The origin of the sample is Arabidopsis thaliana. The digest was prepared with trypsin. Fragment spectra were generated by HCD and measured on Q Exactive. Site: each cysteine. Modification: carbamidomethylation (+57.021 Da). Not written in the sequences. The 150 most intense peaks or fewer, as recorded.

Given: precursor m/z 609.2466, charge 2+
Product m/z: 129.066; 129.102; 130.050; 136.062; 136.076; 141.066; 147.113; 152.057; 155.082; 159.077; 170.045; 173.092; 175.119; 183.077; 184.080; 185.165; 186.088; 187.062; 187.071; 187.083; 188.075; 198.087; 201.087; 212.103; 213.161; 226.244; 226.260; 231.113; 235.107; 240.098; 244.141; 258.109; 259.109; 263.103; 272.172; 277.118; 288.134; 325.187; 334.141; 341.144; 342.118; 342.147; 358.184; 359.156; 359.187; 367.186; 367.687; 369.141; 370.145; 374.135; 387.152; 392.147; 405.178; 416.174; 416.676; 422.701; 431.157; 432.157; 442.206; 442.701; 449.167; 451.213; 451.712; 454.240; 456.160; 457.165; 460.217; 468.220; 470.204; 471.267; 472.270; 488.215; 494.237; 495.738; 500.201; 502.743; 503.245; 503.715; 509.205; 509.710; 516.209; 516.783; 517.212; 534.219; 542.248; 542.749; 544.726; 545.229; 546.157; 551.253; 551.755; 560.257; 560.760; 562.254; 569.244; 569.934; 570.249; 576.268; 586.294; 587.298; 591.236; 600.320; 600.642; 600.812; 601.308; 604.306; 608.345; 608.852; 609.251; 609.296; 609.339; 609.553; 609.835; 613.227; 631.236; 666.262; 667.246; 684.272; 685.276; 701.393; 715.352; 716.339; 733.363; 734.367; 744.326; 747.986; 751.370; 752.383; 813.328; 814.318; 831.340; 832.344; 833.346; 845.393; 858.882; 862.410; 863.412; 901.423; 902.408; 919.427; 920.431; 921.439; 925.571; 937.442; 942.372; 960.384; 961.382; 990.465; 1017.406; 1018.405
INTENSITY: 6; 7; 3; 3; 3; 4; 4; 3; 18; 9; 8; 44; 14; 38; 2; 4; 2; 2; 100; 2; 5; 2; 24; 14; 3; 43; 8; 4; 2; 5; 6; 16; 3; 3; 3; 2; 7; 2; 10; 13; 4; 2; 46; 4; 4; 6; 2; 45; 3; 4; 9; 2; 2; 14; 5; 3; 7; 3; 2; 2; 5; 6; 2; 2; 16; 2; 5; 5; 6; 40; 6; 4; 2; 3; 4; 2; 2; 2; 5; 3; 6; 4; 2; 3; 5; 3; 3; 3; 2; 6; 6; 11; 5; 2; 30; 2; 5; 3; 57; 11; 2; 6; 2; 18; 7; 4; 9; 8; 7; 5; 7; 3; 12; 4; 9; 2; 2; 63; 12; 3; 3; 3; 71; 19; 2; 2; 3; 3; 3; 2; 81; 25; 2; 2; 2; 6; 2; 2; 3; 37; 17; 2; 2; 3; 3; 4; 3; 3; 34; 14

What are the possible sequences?
EAGEFDLNS[+79.9663]R - 99%

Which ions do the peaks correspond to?
- 129.066: AG internal
- 159.077: GE-CO internal
- 173.092: a2
- 175.119: y1
- 183.077: b2-H2O
- 184.080: b2-H2O+i
- 187.071: GE internal
- 188.075: GE internal+i
- 201.087: b2
- 235.107: FD-CO internal
- 240.098: b3-H2O
- 244.141: y2-H3PO4
- 258.109: b3
- 259.109: EF-H2O internal
- 263.103: FD internal
- 277.118: EF internal
- 334.141: GEF internal
- 342.118: y2
- 358.184: y3-H3PO4
- 359.156: a4
- 359.187: y3-H3PO4+i
- 367.186: y6-H3PO4(2+)
- 367.687: y6-H3PO4(2+)+i
- 369.141: b4-H2O
- 370.145: b4-H2O+i
- 374.135: EFD-H2O internal
- 387.152: b4
- 392.147: EFD internal
- 405.178: AGEF internal
- 416.174: y6(2+)
- 416.676: y6(2+)+i
- 449.167: GEFD internal
- 456.160: y3
- 457.165: y3+i
- 460.217: y8-H3PO4(2+)
- 471.267: y4-H3PO4
- 472.270: y4-H3PO4+i
- 495.738: y9-H3PO4(2+)
- 500.201: y8-H2O(2+)
- 509.205: y8(2+)
- 509.710: y8(2+)+i
- 516.209: b5-H2O
- 517.212: b5-H2O+i
- 534.219: b5
- 544.726: y9(2+)
- 545.229: y9(2+)+i
- 560.257: p-H3PO4(2+)
- 560.760: p-H3PO4(2+)+i
- 569.244: y4
- 570.249: y4+i
- 586.294: y5-H3PO4
- 587.298: y5-H3PO4+i
- 631.236: b6-H2O
- 666.262: y5-H2O
- 667.246: y5-NH3
- 684.272: y5
- 685.276: y5+i
- 733.363: y6-H3PO4
- 734.367: y6-H3PO4+i
- 744.326: b7-H2O
- 813.328: y6-H2O
- 814.318: y6-NH3
- 831.340: y6
- 832.344: y6+i
- 833.346: y6+2i
- 862.410: y7-H3PO4
- 863.412: y7-H3PO4+i
- 919.427: y8-H3PO4
- 920.431: y8-H3PO4+i
- 921.439: y8-H3PO4+2i
- 942.372: y7-H2O
- 960.384: y7
- 961.382: y7+i
- 990.465: y9-H3PO4
- 1017.406: y8
- 1018.405: y8+i

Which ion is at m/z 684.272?
m/z 684.272 corresponds to y5, i.e. the last 5 residues (DLNSR), charge 1+.